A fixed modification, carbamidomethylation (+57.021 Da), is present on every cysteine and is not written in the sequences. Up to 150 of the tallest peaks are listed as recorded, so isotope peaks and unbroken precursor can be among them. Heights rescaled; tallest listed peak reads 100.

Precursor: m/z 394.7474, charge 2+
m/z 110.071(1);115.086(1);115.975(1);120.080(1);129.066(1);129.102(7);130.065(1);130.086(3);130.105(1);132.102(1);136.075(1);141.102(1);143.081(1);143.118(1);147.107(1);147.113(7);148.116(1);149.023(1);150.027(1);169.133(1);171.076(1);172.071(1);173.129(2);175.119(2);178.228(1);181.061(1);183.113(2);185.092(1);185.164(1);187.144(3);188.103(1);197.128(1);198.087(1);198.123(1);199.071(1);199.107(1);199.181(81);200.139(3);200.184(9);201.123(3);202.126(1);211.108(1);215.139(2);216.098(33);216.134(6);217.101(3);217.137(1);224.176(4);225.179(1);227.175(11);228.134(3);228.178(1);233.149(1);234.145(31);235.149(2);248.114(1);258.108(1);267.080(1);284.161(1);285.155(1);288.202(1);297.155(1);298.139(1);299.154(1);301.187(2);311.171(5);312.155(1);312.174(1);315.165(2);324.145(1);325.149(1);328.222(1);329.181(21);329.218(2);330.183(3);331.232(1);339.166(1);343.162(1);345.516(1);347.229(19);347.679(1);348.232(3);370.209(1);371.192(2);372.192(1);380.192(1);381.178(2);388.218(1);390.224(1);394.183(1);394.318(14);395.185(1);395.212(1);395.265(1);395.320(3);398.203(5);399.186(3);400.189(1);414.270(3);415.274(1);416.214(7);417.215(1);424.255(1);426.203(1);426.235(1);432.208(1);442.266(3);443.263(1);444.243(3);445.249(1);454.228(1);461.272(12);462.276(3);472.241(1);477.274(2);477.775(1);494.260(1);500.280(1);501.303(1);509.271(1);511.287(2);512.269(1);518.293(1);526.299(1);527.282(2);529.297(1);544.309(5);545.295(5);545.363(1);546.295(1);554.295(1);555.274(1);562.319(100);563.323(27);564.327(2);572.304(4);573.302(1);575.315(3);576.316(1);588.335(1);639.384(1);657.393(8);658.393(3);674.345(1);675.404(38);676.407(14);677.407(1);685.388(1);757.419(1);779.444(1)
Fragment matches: 147.113 (y1); 234.145 (y2); 347.229 (y3); 461.272 (y4); 562.319 (y5); 675.404 (y6); 227.175 (b2); 328.222 (b3); 442.266 (b4); 129.102 (y1-18); 130.086 (y1-17); 216.134 (y2-18); 329.218 (y3-18); 443.263 (y4-18); 444.243 (y4-17); 544.309 (y5-18); 545.295 (y5-17); 657.393 (y6-18); 424.255 (b4-18); 199.181 (a2); 414.270 (a4); 173.129 (internal LS-28); 183.113 (internal LS-18); 187.144 (internal IT-28); 188.103 (internal TN-28); 197.128 (internal IT-18); 198.087 (internal TN-18); 200.139 (internal NL-28); 201.123 (internal LS); 215.139 (internal IT); 216.098 (internal TN); 228.134 (internal NL); 297.155 (internal NLS-18); 311.171 (internal ITN-18); 315.165 (internal NLS); 329.181 (internal ITN); 416.214 (internal TNLS); 130.105 (y1-18 isotope); 148.116 (y1 isotope); 200.184 (a2 isotope); 202.126 (internal LS isotope); 217.101 (internal TN isotope); 217.137 (y2-18 isotope); 228.178 (b2 isotope); 235.149 (y2 isotope); 312.174 (internal ITN-18 isotope); 330.183 (internal ITN isotope); 348.232 (y3 isotope); 415.274 (a4 isotope); 417.215 (internal TNLS isotope); 445.249 (y4-17 isotope); 462.276 (y4 isotope); 546.295 (y5-17 isotope); 563.323 (y5 isotope); 564.327 (y5 2nd isotope); 658.393 (y6-18 isotope); 676.407 (y6 isotope); 677.407 (y6 2nd isotope)
Proposed peptides: {"IITNLSK": 0.99}
Bond coverage: 6 of 6; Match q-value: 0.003; Order not shown by the fragments: none

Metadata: The sample originates from Homo sapiens. Experimental condition: strain: HEK293; material: immunoprecipitated FLAG-DVL3 gel band from cells; genotype: FLAG-DVL3 overexpression; extract: in-gel trypsin/chymotrypsin digest, unenriched; method: nanoLC-MS/MS DDA HCD, 65 min gradient. Protease used: trypsin. Fragmentation | HCD.